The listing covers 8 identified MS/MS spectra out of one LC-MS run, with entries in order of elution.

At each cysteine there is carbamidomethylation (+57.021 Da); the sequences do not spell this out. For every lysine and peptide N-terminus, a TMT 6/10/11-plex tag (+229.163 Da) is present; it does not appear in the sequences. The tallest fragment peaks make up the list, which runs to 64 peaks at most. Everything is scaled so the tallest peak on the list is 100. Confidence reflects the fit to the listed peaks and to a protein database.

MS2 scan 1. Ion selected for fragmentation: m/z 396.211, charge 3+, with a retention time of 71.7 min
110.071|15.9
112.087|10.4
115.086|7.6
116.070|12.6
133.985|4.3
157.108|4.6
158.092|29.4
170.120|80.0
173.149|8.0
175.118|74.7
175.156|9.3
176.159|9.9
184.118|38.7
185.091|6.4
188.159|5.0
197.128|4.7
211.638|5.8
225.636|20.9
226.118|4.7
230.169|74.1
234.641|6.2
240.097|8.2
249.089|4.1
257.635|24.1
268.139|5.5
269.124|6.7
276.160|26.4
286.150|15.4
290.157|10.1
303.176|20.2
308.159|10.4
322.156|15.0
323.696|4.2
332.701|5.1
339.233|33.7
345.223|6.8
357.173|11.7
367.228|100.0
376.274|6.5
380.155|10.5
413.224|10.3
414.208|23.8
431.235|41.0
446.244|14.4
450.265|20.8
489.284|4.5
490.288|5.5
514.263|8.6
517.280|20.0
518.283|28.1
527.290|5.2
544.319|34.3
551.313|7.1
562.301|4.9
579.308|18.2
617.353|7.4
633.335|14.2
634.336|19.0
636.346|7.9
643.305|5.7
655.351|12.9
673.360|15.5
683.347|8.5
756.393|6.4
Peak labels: 175.118 [y1 +R] | 303.176 [y2 +Q] | 431.235 [y3 +Q] | 544.319 [y4 +L] | 673.360 [y5 +E] | 367.228 [b1 +H] | 184.118 [b1++] | 514.263 [b2 +M(+15.99)] | 257.635 [b2++] | 643.305 [b3 +E] | 322.156 [b3++] | 756.393 [b4 +L] | 157.108 [y1-H2O] | 158.092 [y1-NH3] | 286.150 [y2-NH3] | 413.224 [y3-H2O] | 414.208 [y3-NH3] | 527.290 [y4-NH3] | 655.351 [y5-H2O] | 450.265 [b2-CH4SO] | 579.308 [b3-CH4SO] | 339.233 [a1] | 110.071 [immonium H] | 112.087 [immonium R-NH3] | 230.169 [tag ion]
ID: HM(+15.99)ELQQR
How sure: 0.99

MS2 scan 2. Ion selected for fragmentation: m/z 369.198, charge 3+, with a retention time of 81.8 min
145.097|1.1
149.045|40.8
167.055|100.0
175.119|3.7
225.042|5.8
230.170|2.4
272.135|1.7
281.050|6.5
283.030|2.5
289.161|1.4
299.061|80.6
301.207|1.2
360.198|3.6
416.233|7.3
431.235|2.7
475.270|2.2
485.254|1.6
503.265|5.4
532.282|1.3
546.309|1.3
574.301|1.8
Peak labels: 175.119 [y1 +R] | 289.161 [y2 +N] | 360.198 [y3 +A] | 431.235 [y4 +A] | 532.282 [y5 +T] | 301.207 [b1 +A] | 416.233 [b2 +D] | 503.265 [b3 +S] | 574.301 [b4 +A] | 272.135 [y2-NH3] | 485.254 [b3-H2O] | 475.270 [a3] | 546.309 [a4] | 230.170 [tag ion]
ID: ADSATAANR
How sure: 0.90

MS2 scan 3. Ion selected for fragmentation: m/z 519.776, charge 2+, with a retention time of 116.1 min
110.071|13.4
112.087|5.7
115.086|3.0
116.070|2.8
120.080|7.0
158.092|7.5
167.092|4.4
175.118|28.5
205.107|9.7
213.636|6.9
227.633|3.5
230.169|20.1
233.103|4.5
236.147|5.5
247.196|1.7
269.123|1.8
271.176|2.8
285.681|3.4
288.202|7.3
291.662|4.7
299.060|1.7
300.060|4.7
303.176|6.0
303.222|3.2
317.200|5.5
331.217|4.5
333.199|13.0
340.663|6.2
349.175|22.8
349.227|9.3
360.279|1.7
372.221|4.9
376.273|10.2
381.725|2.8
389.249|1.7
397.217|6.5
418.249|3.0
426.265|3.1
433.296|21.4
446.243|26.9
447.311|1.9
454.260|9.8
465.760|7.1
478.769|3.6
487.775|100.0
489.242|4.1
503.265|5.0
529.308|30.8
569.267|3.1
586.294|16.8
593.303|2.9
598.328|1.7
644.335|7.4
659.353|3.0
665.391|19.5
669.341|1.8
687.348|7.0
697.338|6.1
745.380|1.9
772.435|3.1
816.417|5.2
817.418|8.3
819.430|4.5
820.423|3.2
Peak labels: 175.118 [y1 +R] | 288.202 [y2 +L] | 389.249 [y3 +T] | 593.303 [y5 +GM(+15.99)] | 331.217 [b1 +T] | 446.243 [b2 +D] | 503.265 [b3 +G] | 158.092 [y1-NH3] | 271.176 [y2-NH3] | 372.221 [y3-NH3] | 529.308 [y5-CH4SO] | 644.335 [y6-CH4SO] | 687.348 [b5-CH4SO] | 303.222 [a1] | 418.249 [a2] | 487.775 [prec-CH4SO++] | 112.087 [immonium R-NH3] | 230.169 [tag ion]
ID: TDGM(+15.99)TLR
How sure: 0.99

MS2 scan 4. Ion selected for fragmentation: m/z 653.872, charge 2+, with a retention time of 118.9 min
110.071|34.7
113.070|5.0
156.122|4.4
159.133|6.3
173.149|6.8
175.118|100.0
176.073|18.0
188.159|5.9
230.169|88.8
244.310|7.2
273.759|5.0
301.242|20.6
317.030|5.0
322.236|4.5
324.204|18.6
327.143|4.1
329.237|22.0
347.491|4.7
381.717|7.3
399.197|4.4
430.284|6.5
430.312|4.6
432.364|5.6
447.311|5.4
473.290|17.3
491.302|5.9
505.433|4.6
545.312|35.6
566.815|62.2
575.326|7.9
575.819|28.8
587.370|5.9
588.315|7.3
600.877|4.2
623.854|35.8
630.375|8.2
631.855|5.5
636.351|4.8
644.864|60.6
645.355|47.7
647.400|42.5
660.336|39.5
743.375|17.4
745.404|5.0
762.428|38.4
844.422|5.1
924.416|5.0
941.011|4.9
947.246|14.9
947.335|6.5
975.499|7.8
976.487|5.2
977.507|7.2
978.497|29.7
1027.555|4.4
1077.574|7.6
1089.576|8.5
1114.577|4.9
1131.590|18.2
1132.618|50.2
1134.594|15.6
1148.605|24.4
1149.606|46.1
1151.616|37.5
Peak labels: 175.118 [y1 +R] | 647.400 [y3 +KD] | 762.428 [y4 +D] | 381.717 [y4++] | 978.497 [y6 +TD] | 329.237 [b1 +V] | 430.284 [b2 +T] | 545.312 [b3 +D] | 660.336 [b4 +D] | 1132.618 [b6 +KD] | 566.815 [b6++] | 630.375 [y3-NH3] | 745.404 [y4-NH3] | 301.242 [a1] | 644.864 [prec-H2O++] | 645.355 [prec-NH3++] | 473.290 [internal DK] | 588.315 [internal DDK] | 230.169 [tag ion]
ID: VTDDKDR
How sure: 0.85
Not ruled out: something else (confidence 0.15)

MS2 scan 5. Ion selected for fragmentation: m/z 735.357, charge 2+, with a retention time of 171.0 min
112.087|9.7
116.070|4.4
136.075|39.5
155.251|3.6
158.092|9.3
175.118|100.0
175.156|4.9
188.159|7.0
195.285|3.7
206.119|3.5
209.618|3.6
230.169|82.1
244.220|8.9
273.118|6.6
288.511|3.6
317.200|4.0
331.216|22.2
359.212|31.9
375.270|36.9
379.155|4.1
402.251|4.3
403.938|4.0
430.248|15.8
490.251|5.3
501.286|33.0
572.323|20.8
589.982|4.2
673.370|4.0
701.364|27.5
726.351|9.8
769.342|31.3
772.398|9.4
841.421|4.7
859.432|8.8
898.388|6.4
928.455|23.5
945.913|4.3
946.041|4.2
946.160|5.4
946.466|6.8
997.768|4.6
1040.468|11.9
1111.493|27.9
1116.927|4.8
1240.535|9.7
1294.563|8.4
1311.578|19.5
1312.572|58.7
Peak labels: 175.118 [y1 +R] | 769.342 [y7] | 898.388 [y8 +E] | 1040.468 [y10 +AA] | 1111.493 [y11 +A] | 359.212 [b1 +E] | 430.248 [b2 +A] | 501.286 [b3 +A] | 572.323 [b4 +A] | 701.364 [b5 +E] | 772.398 [b6 +A] | 859.432 [b7 +S] | 946.466 [b8 +S] | 158.092 [y1-NH3] | 273.118 [y2-NH3] | 841.421 [b7-H2O] | 928.455 [b8-H2O] | 331.216 [a1] | 402.251 [a2] | 673.370 [a5] | 726.351 [prec-H2O++] | 112.087 [immonium R-NH3] | 136.075 [immonium Y] | 230.169 [tag ion]
ID: EAAAEASSYADR
How sure: 0.99

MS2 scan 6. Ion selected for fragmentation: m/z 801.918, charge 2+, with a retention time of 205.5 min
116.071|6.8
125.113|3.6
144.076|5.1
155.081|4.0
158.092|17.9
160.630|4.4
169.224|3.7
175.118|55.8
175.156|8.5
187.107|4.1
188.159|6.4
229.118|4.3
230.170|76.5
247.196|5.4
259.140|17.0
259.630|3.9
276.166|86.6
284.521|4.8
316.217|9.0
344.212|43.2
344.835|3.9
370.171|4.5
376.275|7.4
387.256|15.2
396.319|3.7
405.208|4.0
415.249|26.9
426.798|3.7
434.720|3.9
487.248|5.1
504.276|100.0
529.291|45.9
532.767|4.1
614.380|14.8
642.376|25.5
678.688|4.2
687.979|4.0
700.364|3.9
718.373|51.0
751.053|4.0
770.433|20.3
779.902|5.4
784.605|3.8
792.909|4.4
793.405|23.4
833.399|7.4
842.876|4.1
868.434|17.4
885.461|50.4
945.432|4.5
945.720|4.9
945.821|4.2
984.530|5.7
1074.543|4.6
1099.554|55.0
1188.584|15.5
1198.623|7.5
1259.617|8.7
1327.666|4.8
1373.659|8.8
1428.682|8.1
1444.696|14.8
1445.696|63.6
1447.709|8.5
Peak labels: 175.118 [y1 +R] | 276.166 [y2 +T] | 405.208 [y3 +E] | 504.276 [y4 +V] | 718.373 [y6 +VD] | 833.399 [y7 +D] | 1074.543 [y9 +LQ] | 1188.584 [y10 +N] | 1259.617 [y11 +A] | 344.212 [b1 +N] | 415.249 [b2 +A] | 529.291 [b3 +N] | 642.376 [b4 +L] | 770.433 [b5 +Q] | 885.461 [b6 +D] | 984.530 [b7 +V] | 1099.554 [b8 +D] | 1198.623 [b9 +V] | 1327.666 [b10 +E] | 158.092 [y1-NH3] | 259.140 [y2-NH3] | 487.248 [y4-NH3] | 700.364 [y6-H2O] | 868.434 [b6-NH3] | 316.217 [a1] | 387.256 [a2] | 614.380 [a4] | 792.909 [prec-H2O++] | 793.405 [prec-NH3++] | 229.118 [internal VE] | 230.170 [tag ion]
ID: NANLQDVDVETR
How sure: 0.99

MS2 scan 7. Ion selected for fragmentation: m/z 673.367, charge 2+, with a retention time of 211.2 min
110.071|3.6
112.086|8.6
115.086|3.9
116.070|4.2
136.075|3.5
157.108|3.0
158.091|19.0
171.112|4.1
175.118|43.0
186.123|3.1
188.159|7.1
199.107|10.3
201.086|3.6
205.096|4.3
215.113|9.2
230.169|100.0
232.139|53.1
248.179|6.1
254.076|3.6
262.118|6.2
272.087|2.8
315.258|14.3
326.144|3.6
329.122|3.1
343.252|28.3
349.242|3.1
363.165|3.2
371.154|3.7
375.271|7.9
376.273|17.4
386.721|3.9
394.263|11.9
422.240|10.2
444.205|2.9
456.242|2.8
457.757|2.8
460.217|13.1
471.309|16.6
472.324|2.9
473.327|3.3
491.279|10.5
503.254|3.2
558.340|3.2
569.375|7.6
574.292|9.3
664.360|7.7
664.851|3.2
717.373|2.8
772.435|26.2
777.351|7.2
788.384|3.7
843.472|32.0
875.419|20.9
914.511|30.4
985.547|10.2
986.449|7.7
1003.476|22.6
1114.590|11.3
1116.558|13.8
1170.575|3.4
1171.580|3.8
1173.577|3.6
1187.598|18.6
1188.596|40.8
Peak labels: 175.118 [y1 +R] | 232.139 [y2 +G] | 503.254 [y5 +AAE] | 574.292 [y6 +A] | 788.384 [y8 +DV] | 875.419 [y9 +S] | 1003.476 [y10 +Q] | 343.252 [b1 +L] | 471.309 [b2 +Q] | 558.340 [b3 +S] | 772.435 [b5 +DV] | 843.472 [b6 +A] | 914.511 [b7 +A] | 985.547 [b8 +A] | 1114.590 [b9 +E] | 157.108 [y1-H2O] | 158.091 [y1-NH3] | 215.113 [y2-NH3] | 986.449 [y10-NH3] | 315.258 [a1] | 664.360 [prec-H2O++] | 664.851 [prec-NH3++] | 171.112 [internal VA] | 201.086 [internal AE] | 112.086 [immonium R-NH3] | 230.169 [tag ion]
ID: LQSDVAAAEGR
How sure: 0.99

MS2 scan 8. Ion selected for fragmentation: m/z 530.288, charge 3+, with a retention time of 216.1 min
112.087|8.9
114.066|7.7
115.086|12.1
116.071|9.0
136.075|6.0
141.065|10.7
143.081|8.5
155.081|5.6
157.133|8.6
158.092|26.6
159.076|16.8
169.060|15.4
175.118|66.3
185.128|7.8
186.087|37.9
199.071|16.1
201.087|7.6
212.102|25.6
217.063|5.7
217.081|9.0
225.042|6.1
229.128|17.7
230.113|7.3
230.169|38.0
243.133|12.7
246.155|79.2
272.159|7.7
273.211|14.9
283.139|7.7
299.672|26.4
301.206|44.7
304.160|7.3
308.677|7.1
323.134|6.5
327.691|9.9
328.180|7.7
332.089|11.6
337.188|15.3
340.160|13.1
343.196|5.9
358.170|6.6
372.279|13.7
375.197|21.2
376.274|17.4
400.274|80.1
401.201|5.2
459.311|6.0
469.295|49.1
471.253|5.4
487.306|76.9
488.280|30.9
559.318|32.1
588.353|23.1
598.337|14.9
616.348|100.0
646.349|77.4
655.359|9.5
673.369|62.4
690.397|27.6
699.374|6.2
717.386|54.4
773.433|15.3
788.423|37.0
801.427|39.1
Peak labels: 175.118 [y1 +R] | 246.155 [y2 +A] | 375.197 [y3 +E] | 488.280 [y4 +L] | 559.318 [y5 +A] | 646.349 [y6 +S] | 717.386 [y7 +A] | 788.423 [y8 +A] | 301.206 [b1 +A] | 400.274 [b2 +V] | 487.306 [b3 +S] | 616.348 [b4 +E] | 673.369 [b5 +G] | 801.427 [b6 +Q] | 158.092 [y1-NH3] | 229.128 [y2-NH3] | 358.170 [y3-NH3] | 471.253 [y4-NH3] | 699.374 [y7-H2O] | 469.295 [b3-H2O] | 598.337 [b4-H2O] | 655.359 [b5-H2O] | 273.211 [a1] | 372.279 [a2] | 459.311 [a3] | 588.353 [a4] | 773.433 [a6] | 115.086 [internal AA-CO] | 141.065 [internal AS-H2O] | 143.081 [internal AA] | 157.133 [internal AL-CO] | 159.076 [internal AS] | 185.128 [internal AL] | 186.087 [internal GQ] | 199.071 [internal SE-H2O] | 201.087 [internal EA] | 212.102 [internal AAS-H2O] | 217.081 [internal SE] | 230.113 [internal AAS] | 243.133 [internal LE] | 272.159 [internal SAL] | 343.196 [internal ASAL] | 401.201 [internal SALE] | 112.087 [immonium R-NH3] | 230.169 [tag ion]
ID: AVSEGQAASALEAR
How sure: 0.99

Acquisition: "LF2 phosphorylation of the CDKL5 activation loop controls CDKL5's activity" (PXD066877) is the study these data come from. The material is from Chlamydomonas reinhardtii. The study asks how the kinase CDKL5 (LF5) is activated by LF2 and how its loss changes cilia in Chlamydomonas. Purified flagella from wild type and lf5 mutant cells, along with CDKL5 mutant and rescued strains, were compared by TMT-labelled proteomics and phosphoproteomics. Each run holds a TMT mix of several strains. Enzymatic digestion was performed using trypsin. These are HCD spectra.